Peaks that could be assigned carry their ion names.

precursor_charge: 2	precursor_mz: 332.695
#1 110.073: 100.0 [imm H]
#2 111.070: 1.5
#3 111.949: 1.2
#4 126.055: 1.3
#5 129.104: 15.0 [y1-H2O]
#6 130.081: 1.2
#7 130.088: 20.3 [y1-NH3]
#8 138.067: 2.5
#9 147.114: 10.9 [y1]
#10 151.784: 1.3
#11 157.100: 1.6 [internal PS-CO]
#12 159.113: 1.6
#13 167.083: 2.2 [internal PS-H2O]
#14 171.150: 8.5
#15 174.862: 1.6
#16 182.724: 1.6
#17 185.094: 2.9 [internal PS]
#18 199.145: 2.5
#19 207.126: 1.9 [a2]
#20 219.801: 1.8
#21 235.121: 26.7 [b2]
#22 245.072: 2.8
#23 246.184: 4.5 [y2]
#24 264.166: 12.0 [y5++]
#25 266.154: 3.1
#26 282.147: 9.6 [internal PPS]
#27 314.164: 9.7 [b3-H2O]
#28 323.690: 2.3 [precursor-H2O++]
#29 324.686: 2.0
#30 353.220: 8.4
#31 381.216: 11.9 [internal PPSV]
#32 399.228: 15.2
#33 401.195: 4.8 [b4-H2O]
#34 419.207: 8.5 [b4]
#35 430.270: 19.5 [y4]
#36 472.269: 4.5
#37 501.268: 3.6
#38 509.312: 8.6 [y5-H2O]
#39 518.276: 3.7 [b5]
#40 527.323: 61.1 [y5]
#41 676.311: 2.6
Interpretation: HPPSVK
Confidence in the match: 85%
Modifications: none | Theoretical neutral mass: 663.3704 Da | Explained intensity: 83% | Backbone bonds with an ion: 4 of 5

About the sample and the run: Organism: Homo sapiens. Enzyme used for proteolysis: trypsin. MS/MS fragmentation: HCD.